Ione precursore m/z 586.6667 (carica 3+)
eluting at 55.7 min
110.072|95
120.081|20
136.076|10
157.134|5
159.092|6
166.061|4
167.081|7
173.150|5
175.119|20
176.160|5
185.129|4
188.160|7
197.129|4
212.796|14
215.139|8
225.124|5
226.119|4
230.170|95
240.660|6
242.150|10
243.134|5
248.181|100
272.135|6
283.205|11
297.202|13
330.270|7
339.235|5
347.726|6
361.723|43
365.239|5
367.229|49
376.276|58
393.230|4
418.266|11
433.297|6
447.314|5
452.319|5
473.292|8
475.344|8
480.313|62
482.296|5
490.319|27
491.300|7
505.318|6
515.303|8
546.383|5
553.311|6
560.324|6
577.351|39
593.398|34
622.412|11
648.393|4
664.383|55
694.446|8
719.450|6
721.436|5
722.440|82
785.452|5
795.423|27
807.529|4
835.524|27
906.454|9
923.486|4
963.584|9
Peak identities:
110.072,immonium H
215.139,internal LE-CO
225.124,internal LE-H2O
230.170,intact tag
240.660,b2++
242.150,internal LQ
243.134,internal LE
297.202,b3++
339.235,a1+
361.723,b4++
367.229,b1+
376.276,y1+
418.266,b5++
452.319,a2+
473.292,y2-NH3+
480.313,b2+
482.296,b6++
490.319,y2+
560.324,y3-NH3+
577.351,y3+
593.398,b3+
664.383,y4+
694.446,a4+
722.440,b4+
795.423,y5+
807.529,a5+
835.524,b5+
906.454,y6-NH3+
923.486,y6+
963.584,b6+
Shortlist:
* (tmt)-HLLELQMSSNK(tmt): 0.99
Modifications: a TMT 6/10/11-plex tag on the N-terminus and a TMT 6/10/11-plex tag on K11
Theoretical neutral mass: 1756.9911 Da
Matched intensity: 71%
Backbone bonds with an ion: 10 of 10
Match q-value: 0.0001
Source protein: Ribonuclease inhibitor (RNH1, A0A3Q2GW51)
Protein positions: 564-574

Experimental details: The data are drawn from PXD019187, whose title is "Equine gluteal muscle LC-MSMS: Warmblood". The sample derives from Equus caballus. The study asks which molecular changes drive myofibrillar myopathy (MFM) in Warmblood horses. Gluteus medius biopsies from 5 MFM and 4 control Warmblood horses were profiled by TMT10 quantitative proteomics alongside a separate mRNA-seq dataset. Sample conditions: strain: Warmblood; material: gluteus medius muscle; mixed groups: myofibrillar myopathy and control horses in one TMT10 set; extract: RIPA buffer protein extract, tryptic peptides. Peptides were produced with trypsin as the protease. Analysis was carried out on Q Exactive HF.